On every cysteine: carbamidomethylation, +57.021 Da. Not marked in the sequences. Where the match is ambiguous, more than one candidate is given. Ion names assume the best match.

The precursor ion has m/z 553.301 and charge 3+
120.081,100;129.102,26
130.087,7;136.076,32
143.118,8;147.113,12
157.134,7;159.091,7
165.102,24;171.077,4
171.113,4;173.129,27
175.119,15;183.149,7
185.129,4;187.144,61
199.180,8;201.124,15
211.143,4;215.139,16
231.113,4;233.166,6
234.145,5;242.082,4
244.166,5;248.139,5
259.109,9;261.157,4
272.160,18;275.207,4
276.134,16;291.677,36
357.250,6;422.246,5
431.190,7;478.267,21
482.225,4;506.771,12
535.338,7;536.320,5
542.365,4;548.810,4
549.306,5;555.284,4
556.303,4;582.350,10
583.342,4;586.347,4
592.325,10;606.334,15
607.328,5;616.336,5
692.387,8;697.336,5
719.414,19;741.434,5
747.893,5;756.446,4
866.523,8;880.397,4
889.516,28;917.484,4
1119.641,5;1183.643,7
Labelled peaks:
120.081: F immonium
165.102: y3^2+
175.119: y1
248.139: a2
259.109: b2-NH3
272.160: int(SAL)
276.134: b2
291.677: y5^2+
431.190: int(PAFD)
506.771: y9^2+
556.303: y10^2+
582.350: y5
Candidate: QFSALVPAFDPRPGR
How sure: 90%
Formula: C76H116N22O20
Monoisotopic mass: 1656.8736 Da
Intensity explained: 34%
Bond coverage: 6 of 14
Neutral mass: 1656.881 Da
Stretches of unproven order: Q1-F2, S3-L5, P7-D10, P11-R12, P13-G14

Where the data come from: Organisms in this study: Homo sapiens and Mus musculus. Recorded for this sample: strain: hiPSC-derived induced neurons; material: induced neurons; time: 3 weeks; extract: postsynaptic density fraction. Proteins were cut into peptides with trypsin. Tandem mass spectra were obtained on Q Exactive by means of HCD fragmentation.